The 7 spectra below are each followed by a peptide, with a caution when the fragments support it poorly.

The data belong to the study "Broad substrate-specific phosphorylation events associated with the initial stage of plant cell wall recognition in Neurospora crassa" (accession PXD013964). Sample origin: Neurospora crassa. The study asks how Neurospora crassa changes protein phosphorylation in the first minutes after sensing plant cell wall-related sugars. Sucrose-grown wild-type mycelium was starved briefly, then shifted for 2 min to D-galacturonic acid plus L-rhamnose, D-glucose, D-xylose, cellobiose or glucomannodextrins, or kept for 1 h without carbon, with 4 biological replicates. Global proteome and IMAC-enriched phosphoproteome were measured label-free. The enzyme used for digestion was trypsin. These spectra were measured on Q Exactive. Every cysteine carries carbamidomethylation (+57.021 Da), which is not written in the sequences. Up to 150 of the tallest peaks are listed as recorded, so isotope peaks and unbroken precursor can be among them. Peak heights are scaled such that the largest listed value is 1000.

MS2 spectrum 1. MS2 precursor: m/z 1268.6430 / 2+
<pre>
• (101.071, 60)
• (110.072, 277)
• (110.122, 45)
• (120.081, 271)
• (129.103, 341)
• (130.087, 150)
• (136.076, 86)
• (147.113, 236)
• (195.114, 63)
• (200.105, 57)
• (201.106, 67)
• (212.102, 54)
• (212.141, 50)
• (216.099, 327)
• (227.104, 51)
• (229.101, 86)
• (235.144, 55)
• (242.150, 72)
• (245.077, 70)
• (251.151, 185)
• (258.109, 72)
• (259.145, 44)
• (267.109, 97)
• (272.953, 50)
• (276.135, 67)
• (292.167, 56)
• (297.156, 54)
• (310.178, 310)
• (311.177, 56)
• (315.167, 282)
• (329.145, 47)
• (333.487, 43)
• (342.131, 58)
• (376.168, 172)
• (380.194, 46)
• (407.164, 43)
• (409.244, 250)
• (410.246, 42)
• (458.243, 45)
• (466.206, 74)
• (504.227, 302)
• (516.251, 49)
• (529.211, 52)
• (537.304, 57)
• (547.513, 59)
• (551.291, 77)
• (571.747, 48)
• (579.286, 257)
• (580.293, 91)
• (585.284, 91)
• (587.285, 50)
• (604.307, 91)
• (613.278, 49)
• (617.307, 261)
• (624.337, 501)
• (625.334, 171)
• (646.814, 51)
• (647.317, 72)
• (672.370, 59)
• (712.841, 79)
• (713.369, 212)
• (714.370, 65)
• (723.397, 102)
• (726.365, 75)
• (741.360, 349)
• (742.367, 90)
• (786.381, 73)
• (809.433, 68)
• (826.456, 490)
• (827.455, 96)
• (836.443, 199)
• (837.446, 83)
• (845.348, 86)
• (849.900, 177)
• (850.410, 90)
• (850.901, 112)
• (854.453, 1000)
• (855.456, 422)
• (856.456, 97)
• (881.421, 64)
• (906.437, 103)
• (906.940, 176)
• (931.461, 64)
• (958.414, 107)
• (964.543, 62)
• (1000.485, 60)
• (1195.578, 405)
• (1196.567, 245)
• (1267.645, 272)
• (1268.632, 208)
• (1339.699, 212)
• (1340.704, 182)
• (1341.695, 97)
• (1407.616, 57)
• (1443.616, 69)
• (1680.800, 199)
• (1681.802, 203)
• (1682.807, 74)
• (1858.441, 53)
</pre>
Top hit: KFAQEHLPEDPMFQLVSQVYK at M+2
Estimated confidence: 0.99
Other contenders: none found
Cleavages seen: 13 of 20
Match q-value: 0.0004
Protein match: Citrate synthase, mitochondrial (cit-1, P34085)
Protein positions: 367-387
Peak identities:
imm(Q) 101.071
imm(H) 110.072
imm(F) 120.081
y_1-H2O 129.103
y_1-NH3 130.087
imm(Y) 136.076
y_1 147.113
int. PM-CO 201.106
int. SQ 216.099
int. PE 227.104
int. PM 229.101
int. QL 242.150
int. ED 245.077
int. HL 251.151
int. QE 258.109
b_2-NH3 259.145
int. EH 267.109
int. FQ 276.135
y_2-H2O 292.167
int. VSQ-H2O 297.156
y_2 310.178
int. VSQ 315.167
int. AQE 329.145
int. PED 342.131
int. PMF 376.168
int. EHL 380.194
y_3 409.244
y_3+i 410.246
b_4-NH3 458.243
int. AQEH 466.206
int. PMFQ 504.227
y_4 537.304
b_5-NH3 587.285
b_5 604.307
int. PMFQL 617.307
y_5 624.337
b_11²⁺ 646.814
b_11²⁺+i 647.317
a_6 713.369
a_6+i 714.370
y_6 723.397
b_6 741.360
b_6+i 742.367
a_7 826.456
a_7+i 827.455
b_7-H2O 836.443
b_7-H2O+i 837.446
b_14²⁺ 849.900
b_7 854.453
b_7+i 855.456
b_7+2i 856.456
b_15²⁺ 906.437
b_15²⁺+i 906.940
y_8 964.543
b_10 1195.578
p²⁺ 1267.645
y_11 1339.699
y_11+i 1340.704
y_14 1680.800
y_14+i 1681.802
y_14+2i 1682.807

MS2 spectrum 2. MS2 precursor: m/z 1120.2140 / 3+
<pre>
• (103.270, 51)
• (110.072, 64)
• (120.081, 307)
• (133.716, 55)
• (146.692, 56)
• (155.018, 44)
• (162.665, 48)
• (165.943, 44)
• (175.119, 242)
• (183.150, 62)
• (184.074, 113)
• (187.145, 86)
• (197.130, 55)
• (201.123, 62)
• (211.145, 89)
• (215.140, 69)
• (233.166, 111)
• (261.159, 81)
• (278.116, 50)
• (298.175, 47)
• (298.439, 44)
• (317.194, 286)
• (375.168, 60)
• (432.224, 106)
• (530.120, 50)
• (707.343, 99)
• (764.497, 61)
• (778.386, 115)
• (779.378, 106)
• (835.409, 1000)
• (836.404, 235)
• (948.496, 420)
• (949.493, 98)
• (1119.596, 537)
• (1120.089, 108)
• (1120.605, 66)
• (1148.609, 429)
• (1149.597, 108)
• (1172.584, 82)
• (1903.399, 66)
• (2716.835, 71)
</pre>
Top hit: FISTDSAGISVDETTTENDLISLIGAFQDAAR at M+1
Estimated confidence: 0.70
Other contenders: FISTDSAGISVDETTTEN(deam)DLISLIGAFQDAAR [0.20]
Protein match: Glycine cleavage system P protein (NCU02475, Q7SG89)
Protein positions: 519-550
Peak identities, assuming the first:
imm(F) 120.081
y_1 175.119
int. IS 201.123
a_2 233.166
b_2 261.159
y_3 317.194
y_4 432.224
y_6 707.343
y_7 778.386
y_8 835.409
y_9 948.496
y_9+i 949.493
y_11 1148.609

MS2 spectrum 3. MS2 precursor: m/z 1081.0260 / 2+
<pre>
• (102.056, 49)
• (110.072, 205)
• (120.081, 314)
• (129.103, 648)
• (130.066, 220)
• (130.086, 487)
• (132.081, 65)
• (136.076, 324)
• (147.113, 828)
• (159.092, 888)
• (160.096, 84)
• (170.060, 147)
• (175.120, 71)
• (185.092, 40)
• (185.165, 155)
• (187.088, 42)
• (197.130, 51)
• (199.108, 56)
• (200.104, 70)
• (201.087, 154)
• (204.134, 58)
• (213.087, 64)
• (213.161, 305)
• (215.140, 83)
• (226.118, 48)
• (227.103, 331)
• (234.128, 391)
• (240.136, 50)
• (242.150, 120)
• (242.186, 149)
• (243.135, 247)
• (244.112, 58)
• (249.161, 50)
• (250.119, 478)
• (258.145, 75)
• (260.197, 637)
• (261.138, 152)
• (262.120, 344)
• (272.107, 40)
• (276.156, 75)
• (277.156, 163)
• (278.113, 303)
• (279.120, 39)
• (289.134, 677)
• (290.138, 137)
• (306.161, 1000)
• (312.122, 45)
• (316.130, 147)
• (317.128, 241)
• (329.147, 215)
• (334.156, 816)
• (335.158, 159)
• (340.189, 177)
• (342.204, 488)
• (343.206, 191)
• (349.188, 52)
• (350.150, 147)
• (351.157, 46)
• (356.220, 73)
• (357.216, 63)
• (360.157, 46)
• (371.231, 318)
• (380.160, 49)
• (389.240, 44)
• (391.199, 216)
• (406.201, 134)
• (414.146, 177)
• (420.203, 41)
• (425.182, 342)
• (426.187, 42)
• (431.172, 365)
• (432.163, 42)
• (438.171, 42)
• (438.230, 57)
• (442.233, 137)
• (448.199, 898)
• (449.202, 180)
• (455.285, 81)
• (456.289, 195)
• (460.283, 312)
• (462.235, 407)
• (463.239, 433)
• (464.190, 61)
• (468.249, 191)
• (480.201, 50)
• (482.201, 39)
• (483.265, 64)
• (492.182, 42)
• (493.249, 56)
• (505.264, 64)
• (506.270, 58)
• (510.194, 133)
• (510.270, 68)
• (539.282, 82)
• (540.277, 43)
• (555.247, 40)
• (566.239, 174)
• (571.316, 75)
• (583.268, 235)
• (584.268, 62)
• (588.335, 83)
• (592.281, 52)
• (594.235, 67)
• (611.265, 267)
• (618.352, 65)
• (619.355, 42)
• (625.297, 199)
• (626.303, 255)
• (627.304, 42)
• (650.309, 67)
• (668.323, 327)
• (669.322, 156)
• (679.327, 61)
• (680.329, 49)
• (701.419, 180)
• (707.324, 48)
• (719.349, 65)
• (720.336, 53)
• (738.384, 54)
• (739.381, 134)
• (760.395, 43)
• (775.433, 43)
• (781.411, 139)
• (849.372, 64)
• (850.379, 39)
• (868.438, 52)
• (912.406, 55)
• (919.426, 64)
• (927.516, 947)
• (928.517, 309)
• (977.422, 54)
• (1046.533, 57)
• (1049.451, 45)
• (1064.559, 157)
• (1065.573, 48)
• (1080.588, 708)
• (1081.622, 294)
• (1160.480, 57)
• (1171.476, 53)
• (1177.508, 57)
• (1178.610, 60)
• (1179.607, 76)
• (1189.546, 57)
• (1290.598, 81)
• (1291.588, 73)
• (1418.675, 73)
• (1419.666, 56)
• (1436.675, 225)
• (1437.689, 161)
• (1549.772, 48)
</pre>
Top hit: WFNYIEENHPEIQAEIK at M+1
Estimated confidence: 0.95
Other contenders: WFNYIEEN(deam)HPEIQAEIK [0.05]
Cleavages seen: 11 of 16
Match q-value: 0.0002
Protein match: glutamate--tRNA ligase (NCU08894, Q1K698)
Protein positions: 74-90
Peak identities, assuming the first:
imm(E) 102.056
imm(H) 110.072
imm(F) 120.081
y_1-H2O 129.103
y_1-NH3 130.086
imm(Y) 136.076
y_1 147.113
imm(W) 159.092
imm(W)+i 160.096
int. PE-CO 199.108
int. QA 200.104
int. AE 201.087
int. IE-CO 215.140
int. PE 227.103
int. IQ 242.150
y_2-H2O 242.186
int. IE 243.135
int. YI-CO 249.161
int. NY-CO 250.119
y_2 260.197
int. FN 262.120
int. YI 277.156
int. NY 278.113
a_2 306.161
int. QAE 329.147
b_2 334.156
b_2+i 335.158
int. PEI 340.189
y_3-H2O 371.231
y_3 389.240
int. NYI 391.199
int. YIE 406.201
a_3 420.203
int. FNY 425.182
int. FNY+i 426.187
b_3-NH3 431.172
int. EIQA 442.233
b_3 448.199
b_3+i 449.202
y_4 460.283
int. PEIQ 468.249
int. EENH 510.194
int. PEIQA 539.282
y_5-NH3 571.316
a_4 583.268
a_4+i 584.268
y_5 588.335
b_4-NH3 594.235
b_4 611.265
int. PEIQAE 668.323
int. PEIQAE+i 669.322
y_6 701.419
b_5-NH3 707.324
y_8 927.516
y_8+i 928.517
y_10 1178.610
y_10+i 1179.607
y_13 1549.772

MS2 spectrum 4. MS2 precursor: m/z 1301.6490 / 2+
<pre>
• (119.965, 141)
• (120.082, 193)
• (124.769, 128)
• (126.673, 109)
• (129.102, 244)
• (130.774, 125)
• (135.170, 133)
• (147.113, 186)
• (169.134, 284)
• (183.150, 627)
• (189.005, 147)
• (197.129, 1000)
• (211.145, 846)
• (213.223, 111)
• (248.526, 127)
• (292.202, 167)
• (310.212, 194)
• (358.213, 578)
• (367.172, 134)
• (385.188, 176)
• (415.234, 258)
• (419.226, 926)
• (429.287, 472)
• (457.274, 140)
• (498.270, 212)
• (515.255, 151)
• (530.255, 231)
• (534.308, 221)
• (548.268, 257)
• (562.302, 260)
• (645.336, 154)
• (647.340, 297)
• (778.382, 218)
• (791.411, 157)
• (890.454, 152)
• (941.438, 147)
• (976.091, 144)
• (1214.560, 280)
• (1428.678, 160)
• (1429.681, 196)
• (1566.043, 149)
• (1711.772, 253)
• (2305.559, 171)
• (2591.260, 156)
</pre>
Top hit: VPLFGFTGAPWTLLCYMVEGGGTK at M+1
Estimated confidence: 0.90
Other contenders: none found
Cleavages seen: 11 of 23
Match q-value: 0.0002
Protein match: Uroporphyrinogen decarboxylase (NCU02771, Q7SE23)
Protein positions: 177-200
Peak identities:
imm(F) 120.082
y_1-H2O 129.102
y_1 147.113
a_2 169.134
int. PL-CO 183.150
b_2 197.129
int. PL 211.145
b_3-H2O 292.202
b_3 310.212
int. PLF 358.213
int. PWT 385.188
int. PLFG 415.234
y_5 419.226
a_4 429.287
b_4 457.274
int. PWTL 498.270
y_6-H2O 530.255
y_6 548.268
int. PLFGF 562.302
y_7 647.340
y_8 778.382
y_9 941.438
y_11 1214.560
y_13 1428.678
y_13+i 1429.681

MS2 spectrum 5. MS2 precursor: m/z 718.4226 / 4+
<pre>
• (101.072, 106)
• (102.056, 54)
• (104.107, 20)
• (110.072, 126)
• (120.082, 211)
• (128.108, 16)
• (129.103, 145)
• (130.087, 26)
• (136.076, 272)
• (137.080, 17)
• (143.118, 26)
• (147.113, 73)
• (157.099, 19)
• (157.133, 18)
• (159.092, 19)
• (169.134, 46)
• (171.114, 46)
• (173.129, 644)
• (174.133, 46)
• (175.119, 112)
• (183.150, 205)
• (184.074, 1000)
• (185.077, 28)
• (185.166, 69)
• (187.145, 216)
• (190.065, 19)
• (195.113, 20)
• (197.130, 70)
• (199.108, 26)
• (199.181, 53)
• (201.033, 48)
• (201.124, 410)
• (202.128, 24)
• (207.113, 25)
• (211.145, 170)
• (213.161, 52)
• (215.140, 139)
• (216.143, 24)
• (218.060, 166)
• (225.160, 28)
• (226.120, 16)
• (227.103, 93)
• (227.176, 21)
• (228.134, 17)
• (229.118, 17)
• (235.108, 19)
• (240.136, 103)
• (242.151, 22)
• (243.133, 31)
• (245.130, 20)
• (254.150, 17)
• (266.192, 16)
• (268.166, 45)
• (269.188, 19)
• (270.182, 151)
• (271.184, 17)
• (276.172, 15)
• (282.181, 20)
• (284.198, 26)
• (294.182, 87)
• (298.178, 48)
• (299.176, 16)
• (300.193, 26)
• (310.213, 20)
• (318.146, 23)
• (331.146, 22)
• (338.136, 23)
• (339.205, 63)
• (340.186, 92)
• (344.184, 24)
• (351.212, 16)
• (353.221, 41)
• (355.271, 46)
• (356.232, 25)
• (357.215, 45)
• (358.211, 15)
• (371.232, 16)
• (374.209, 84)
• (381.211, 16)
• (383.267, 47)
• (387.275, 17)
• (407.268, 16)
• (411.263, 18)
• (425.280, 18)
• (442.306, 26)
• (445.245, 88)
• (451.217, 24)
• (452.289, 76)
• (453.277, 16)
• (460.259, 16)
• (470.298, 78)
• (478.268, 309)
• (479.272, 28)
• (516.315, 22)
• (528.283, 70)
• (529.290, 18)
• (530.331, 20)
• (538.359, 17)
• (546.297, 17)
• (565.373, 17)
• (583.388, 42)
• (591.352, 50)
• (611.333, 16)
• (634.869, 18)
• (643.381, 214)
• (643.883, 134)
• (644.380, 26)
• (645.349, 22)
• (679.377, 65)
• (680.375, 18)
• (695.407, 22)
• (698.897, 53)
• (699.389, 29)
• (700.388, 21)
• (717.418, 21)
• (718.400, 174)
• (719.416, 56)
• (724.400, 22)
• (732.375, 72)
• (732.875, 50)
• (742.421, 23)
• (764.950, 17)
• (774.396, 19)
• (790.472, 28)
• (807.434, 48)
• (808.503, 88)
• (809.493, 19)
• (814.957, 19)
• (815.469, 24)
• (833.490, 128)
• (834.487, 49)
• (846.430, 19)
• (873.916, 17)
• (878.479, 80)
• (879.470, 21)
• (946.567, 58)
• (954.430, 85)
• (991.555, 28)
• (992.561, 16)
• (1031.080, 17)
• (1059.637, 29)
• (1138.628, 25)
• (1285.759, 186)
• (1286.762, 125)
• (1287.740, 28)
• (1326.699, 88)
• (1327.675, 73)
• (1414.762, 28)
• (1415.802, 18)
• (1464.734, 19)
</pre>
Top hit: SLVGLIPLYATLTLEPELINKLPSFK at M+1
Estimated confidence: 0.99
Other contenders: none found
Cleavages seen: 14 of 25
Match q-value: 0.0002
Protein match: Mannosyl-oligosaccharide glucosidase (NCU01768, Q7RU87)
Protein positions: 663-688
Peak identities:
imm(E) 102.056
imm(F) 120.082
y_1-H2O 129.103
y_1-NH3 130.087
imm(Y) 136.076
imm(Y)+i 137.080
y_1 147.113
a_2 173.129
a_2+i 174.133
b_2 201.124
b_2+i 202.128
int. LVG 270.182
int. LVG+i 271.184
y_2-H2O 276.172
b_3-H2O 282.181
int. GLI 284.198
y_2 294.182
int. LPS 298.178
b_3 300.193
b_4-H2O 339.205
int. LEP 340.186
int. TLE 344.184
int. INK 356.232
b_4 357.215
int. PLY 374.209
y_3 381.211
int. LVGL 383.267
a_5 442.306
int. PLYA 445.245
b_5-H2O 452.289
y_4-H2O 460.259
b_5 470.298
y_4 478.268
y_4+i 479.272
y_9²⁺ 530.331
int. PLYAT 546.297
b_6-H2O 565.373
b_6 583.388
y_5 591.352
y_11-NH3²⁺ 634.869
y_11²⁺ 643.381
y_11²⁺+i 643.883
y_11²⁺+2i 644.380
int. PELINK 695.407
y_12-H2O²⁺ 698.897
y_12-NH3²⁺ 699.389
y_7 833.490
y_7+i 834.487
y_8 946.567
y_11 1285.759
y_11+i 1286.762

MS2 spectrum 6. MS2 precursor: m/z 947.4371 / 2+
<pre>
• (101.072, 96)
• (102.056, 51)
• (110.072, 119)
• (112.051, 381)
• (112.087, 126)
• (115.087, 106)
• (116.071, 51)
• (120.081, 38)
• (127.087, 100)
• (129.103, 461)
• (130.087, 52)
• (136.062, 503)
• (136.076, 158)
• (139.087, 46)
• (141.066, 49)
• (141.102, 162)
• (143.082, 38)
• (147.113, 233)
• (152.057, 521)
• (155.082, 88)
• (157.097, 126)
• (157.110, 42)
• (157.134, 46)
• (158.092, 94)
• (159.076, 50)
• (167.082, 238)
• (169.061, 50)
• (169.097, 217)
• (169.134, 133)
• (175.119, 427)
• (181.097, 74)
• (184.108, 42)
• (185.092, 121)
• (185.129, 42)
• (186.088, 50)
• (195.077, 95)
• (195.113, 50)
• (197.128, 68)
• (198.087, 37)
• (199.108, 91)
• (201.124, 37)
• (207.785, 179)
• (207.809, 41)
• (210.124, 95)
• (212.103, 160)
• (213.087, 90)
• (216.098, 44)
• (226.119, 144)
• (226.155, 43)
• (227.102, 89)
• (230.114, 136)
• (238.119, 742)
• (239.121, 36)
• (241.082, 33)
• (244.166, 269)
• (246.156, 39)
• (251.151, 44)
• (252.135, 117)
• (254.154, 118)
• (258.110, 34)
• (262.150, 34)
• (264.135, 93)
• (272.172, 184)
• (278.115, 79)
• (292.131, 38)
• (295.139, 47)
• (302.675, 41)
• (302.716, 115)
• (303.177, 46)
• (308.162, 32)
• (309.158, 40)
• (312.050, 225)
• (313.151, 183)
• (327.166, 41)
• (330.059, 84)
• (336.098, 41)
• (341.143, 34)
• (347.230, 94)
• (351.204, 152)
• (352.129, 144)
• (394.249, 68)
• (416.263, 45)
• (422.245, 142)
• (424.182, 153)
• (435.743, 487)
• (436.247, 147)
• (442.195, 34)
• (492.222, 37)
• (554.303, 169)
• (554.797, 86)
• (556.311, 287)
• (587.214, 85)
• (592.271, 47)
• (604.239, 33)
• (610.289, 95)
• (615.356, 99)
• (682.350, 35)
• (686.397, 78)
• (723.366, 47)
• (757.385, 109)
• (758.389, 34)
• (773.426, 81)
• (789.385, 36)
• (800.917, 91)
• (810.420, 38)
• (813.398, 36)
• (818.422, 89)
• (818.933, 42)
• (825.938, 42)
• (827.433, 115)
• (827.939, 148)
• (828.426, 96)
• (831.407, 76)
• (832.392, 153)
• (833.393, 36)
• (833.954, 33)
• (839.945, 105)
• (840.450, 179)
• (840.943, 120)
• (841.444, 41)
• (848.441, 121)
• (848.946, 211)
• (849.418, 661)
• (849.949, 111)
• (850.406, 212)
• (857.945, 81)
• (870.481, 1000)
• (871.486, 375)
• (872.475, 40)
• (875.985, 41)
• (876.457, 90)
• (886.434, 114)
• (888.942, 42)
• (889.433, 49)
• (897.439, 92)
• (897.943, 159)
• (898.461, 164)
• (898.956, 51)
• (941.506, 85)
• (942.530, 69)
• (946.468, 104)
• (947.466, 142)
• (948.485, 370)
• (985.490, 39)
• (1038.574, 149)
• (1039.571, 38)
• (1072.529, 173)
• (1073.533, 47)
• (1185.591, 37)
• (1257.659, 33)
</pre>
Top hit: AGTET(ph)PALSVESNPNTPK at M+1
Estimated confidence: 0.85
Other contenders: none found
Cleavages seen: 8 of 17
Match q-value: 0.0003
Protein match: Uncharacterized protein (NCU04018, Q1K611)
Protein positions: 2-19
Peak identities:
a_2 101.072
imm(E) 102.056
y_1-H2O 129.103
y_1-NH3 130.087
y_1 147.113
b_3-H2O 212.103
y_2-H2O 226.155
b_3 230.114
y_2 244.166
b_4-H2O 341.143
b_5-H3PO4 442.195
y_5 556.311
b_7-H3PO4 610.289
b_8-H3PO4 723.366
y_7 757.385
y_7+i 758.389
y_15²⁺ 832.392
y_8 886.434
p-H3PO4²⁺ 897.943
y_9 985.490
y_10 1072.529
y_10+i 1073.533

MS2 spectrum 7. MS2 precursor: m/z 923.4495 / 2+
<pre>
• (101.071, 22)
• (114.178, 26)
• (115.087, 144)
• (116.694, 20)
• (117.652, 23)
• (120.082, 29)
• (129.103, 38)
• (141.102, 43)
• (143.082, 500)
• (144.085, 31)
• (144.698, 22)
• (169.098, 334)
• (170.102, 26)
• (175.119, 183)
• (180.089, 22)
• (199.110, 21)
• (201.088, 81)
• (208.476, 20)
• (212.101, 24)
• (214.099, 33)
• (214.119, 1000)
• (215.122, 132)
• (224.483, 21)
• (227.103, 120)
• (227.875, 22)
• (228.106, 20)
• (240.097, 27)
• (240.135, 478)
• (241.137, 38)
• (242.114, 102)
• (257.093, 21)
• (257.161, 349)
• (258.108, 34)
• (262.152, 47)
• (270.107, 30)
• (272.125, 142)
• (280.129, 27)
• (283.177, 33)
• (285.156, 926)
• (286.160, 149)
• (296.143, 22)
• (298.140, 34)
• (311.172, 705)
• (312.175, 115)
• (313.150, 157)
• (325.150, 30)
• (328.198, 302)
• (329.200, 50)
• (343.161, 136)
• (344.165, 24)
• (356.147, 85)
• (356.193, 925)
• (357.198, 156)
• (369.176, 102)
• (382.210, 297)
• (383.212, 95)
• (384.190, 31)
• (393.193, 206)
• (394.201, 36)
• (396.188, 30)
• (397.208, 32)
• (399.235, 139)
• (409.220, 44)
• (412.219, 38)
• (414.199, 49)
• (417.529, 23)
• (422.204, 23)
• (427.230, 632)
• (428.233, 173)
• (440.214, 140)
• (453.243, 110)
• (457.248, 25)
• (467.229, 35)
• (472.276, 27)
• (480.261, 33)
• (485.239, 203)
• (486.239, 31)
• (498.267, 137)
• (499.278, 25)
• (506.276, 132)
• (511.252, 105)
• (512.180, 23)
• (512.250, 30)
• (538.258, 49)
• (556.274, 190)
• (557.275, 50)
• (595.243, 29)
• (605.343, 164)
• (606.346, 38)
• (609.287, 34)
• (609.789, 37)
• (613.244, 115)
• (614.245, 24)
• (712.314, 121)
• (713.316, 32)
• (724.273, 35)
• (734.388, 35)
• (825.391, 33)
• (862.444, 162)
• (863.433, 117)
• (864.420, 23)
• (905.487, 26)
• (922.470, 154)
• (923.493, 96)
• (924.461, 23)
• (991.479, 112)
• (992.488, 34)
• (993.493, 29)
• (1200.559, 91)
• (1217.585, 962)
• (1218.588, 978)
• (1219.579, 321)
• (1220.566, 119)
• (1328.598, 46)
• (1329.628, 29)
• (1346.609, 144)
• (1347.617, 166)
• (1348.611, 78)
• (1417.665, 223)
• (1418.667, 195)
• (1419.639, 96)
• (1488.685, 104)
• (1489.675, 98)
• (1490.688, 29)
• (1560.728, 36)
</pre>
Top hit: AAAAAAAEPEEQEVIMSR at M+2
Estimated confidence: 0.99
Other contenders: none found
Cleavages seen: 15 of 17
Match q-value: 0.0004
Protein match: Small ribosomal subunit protein uS10m (mrp-10, Q7RYL4)
Protein positions: 71-88
Peak identities:
imm(Q) 101.071
a_2 115.087
b_2 143.082
b_2+i 144.085
y_1 175.119
int. AE 201.088
b_3 214.119
b_3+i 215.122
int. EP 227.103
int. EP+i 228.106
int. EQ-H2O 240.097
a_4 257.161
int. EQ 258.108
y_2 262.152
int. AAE 272.125
int. AEP-H2O 280.129
b_4 285.156
b_4+i 286.160
int. AEP 298.140
a_5 328.198
a_5+i 329.200
int. AAAE 343.161
int. AAAE+i 344.165
int. EPE 356.147
b_5 356.193
b_5+i 357.198
int. AAEP 369.176
y_3 393.193
a_6 399.235
b_6-H2O 409.220
b_6 427.230
b_6+i 428.233
b_7-H2O 480.261
b_7 498.267
y_4 506.276
y_5 605.343
y_5+i 606.346
int. PEEQE 613.244
int. PEEQE+i 614.245
int. PEEQEV 712.314
int. PEEQEV+i 713.316
y_6 734.388
y_7 862.444
y_8 991.479
y_8+i 992.488
y_8+2i 993.493
y_10-NH3 1200.559
y_10 1217.585
y_10+i 1218.588
y_12 1417.665
y_12+i 1418.667
y_13 1488.685